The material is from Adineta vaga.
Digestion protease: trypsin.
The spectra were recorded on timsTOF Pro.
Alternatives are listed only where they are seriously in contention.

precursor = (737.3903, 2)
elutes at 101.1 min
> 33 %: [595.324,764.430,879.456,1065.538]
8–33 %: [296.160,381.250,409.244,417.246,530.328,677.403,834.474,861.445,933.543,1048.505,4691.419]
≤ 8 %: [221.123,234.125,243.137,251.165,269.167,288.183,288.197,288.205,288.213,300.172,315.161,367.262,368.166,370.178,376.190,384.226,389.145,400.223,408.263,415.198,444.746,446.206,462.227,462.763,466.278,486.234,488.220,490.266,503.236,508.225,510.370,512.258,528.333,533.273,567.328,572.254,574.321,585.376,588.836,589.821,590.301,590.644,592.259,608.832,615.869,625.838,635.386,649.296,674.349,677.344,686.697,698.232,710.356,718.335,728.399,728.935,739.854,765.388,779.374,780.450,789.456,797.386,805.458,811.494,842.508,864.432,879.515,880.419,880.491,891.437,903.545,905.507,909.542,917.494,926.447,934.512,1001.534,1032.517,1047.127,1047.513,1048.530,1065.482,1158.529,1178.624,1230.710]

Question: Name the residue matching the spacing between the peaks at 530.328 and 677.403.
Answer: Between the peaks lies a gap of 147.075, matching phenylalanine (F), for which the residue mass is 147.068.

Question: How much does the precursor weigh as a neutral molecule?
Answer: 1472.766 Da. Working: subtract the proton mass 1.00728 from the m/z, then multiply by 2.

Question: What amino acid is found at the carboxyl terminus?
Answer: R (arginine).

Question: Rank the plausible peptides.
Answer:
- [-17.0265]-QIALWDSFLELR	99%

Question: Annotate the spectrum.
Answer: y(2) at 288.205; y(3) at 417.246; y(4) at 530.328; y(5) at 677.403; y(6) at 764.430; y(7) at 879.456; y(8) at 1065.538; y(8) 2+ at 533.273; y(9) at 1178.624; y(9) 2+ at 589.821; b(3) at 296.160; b(4) at 409.244; b(5) at 595.324; b(6) at 710.356; b(7) at 797.386; y(3)-NH3 at 400.223; y(7)-H2O at 861.445; y(8)-H2O at 1047.513; y(8)-NH3 at 1048.505; b(7)-H2O at 779.374; b(8)-H2O at 926.447; a(4) at 381.250; a(5) at 567.328; prec-H2O 2+ at 728.399; int(LE) at 243.137; int(LW) at 300.172; int(WDS) at 389.145; int(LWD) at 415.198; int(ALWD) at 486.234

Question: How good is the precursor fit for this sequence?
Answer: By calculation the m/z is 737.3905, which means an error of -0.2 ppm.